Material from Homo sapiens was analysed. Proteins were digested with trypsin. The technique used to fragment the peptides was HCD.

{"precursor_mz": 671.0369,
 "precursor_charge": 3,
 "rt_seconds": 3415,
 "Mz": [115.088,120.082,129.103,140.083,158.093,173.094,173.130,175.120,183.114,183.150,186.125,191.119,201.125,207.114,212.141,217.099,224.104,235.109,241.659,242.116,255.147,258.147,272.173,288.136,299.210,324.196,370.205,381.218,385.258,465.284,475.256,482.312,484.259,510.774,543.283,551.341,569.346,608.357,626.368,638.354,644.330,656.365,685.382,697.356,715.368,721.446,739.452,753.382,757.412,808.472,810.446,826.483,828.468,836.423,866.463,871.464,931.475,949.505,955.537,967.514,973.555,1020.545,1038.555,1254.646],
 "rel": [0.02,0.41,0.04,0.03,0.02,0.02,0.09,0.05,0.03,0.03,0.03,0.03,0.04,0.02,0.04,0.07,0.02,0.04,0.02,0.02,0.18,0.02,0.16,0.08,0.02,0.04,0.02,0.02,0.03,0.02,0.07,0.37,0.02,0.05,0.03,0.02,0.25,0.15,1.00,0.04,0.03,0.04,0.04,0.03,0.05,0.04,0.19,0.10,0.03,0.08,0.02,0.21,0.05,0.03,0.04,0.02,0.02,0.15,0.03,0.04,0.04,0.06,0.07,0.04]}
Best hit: [-17.0265]-QVLGKEDLTAFSLGSPLPR
Match confidence: 0.99
Molecular formula: C91H147N23O28; Calculated monoisotopic mass: 2010.0786 Da; Organism: Homo sapiens; Residues the ladder does not order: Q1-L3, K5-E6
Matched peaks:
626.368 y6
120.082 imm F
482.312 y4
569.346 y5
826.483 y8
739.452 y7
255.147 y2-NH3
272.173 y2
949.505 b9-H2O
608.357 y6-H2O
753.382 b7
173.130 int(SL-CO)
808.472 y8-H2O
1038.555 b10
475.256 b9-H2O++
217.099 int(FS-H2O)
1020.545 b10-H2O
175.120 y1
510.774 b10-H2O++
967.514 b9
201.125 int(SL)
235.109 int(FS)
721.446 y7-H2O
866.463 b8
324.196 b3
973.555 y9
638.354 b6
1254.646 b12-H2O
385.258 y3
186.125 int(GK)
955.537 y9-H2O
183.114 a2
207.114 int(FS-CO)
241.659 y4++
484.259 b9++
465.284 y4-NH3
242.116 int(GSP)
173.094 int(TA)
299.210 int(LGK)
224.104 int(GSP-H2O)
258.147 int(KE)
381.218 b4
158.093 y1-NH3